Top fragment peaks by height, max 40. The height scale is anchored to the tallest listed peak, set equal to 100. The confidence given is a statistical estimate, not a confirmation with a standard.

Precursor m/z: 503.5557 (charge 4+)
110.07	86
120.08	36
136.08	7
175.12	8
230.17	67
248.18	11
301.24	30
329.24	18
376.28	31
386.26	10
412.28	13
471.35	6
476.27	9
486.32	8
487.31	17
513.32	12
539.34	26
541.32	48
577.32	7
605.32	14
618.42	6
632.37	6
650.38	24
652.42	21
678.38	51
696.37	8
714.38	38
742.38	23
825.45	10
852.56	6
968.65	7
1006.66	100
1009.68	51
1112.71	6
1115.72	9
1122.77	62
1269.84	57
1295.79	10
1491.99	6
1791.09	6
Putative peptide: (tmt)-VM(ox)EHFIK(tmt)LYK(tmt)
How sure: secure, 99%
Error: -0.4 ppm | Backbone bonds with an ion: 9 of 9 | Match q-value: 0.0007 | Protein match: Endoplasmic reticulum chaperone BiP (HSPA5, P11021) | Residues: 262-271 | Organism: Homo sapiens | Precursor neutral mass: 2010.194 Da | Order not shown by the fragments: none
Explained peaks: 110.07 imm(H), 120.08 imm(F), 136.08 imm(Y), 230.17 whole tag, 301.24 a1, 329.24 b1, 376.28 y1, 412.28 b2-CH4SO, 471.35 int(IK(tmt)), 476.27 b2, 539.34 y2, 541.32 b3-CH4SO, 577.32 a3, 605.32 b3, 618.42 int(FIK(tmt)), 652.42 y3, 678.38 b4-CH4SO, 714.38 a4, 742.38 b4, 825.45 b5-CH4SO, 1009.68 y4, 1122.77 y5, 1269.84 y6, 1295.79 b7-CH4SO

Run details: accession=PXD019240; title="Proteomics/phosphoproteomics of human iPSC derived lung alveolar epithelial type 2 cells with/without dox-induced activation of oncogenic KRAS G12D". The sample was obtained from Homo sapiens. The sample: strain: iPSC line with NKX2-1 GFP and SFTPC tdTomato reporters; material: iPSC-derived alveolar epithelial type 2 cells; genotype: doxycycline-inducible KRAS G12D in AAVS1; extract: whole proteome; tmt mix: doxycycline vs vehicle. Digest: trypsin. Mass spectrometer used: Q Exactive HF-X. Fragment m/z values are singly charged equivalents where a charge could be assigned, and as recorded otherwise.